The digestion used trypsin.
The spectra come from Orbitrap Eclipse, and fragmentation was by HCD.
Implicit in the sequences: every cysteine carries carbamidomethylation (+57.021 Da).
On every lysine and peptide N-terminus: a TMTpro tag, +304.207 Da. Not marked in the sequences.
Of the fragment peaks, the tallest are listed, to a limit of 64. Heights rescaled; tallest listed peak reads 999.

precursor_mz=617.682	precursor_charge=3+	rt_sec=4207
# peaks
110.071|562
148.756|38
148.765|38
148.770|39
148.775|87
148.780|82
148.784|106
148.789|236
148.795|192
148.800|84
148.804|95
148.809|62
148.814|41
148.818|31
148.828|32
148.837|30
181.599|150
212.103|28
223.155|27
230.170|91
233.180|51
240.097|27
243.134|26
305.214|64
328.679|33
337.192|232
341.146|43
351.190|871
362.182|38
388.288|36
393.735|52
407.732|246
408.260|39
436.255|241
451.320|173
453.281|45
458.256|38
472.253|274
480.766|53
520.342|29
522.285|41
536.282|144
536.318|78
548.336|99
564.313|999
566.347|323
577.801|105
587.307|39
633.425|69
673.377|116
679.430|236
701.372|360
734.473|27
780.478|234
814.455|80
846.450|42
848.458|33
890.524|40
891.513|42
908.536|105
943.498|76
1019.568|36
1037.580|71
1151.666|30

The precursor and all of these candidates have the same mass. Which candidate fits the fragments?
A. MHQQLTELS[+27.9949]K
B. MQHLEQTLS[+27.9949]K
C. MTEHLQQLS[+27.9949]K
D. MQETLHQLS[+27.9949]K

B. The b and y ions that match come to 7 for A, 15 for B, 4 for C and 5 for D.

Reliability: 90%
Fragment annotation: 110.071: imm(H), 243.134: int LE, 305.214: tag ion, 351.190: b_3^2+, 407.732: b_4^2+, 408.260: a_1, 436.255: b_1, 451.320: y_1, 472.253: b_5^2+, 536.282: b_6^2+, 536.318: a_2, 548.336: y_2-18, 564.313: b_2, 566.347: y_2, 577.801: b_7-18^2+, 673.377: a_3, 679.430: y_3, 701.372: b_3, 780.478: y_4, 814.455: b_4, 890.524: y_5-18, 891.513: y_5-17, 908.536: y_5, 943.498: b_5, 1019.568: y_6-18, 1037.580: y_6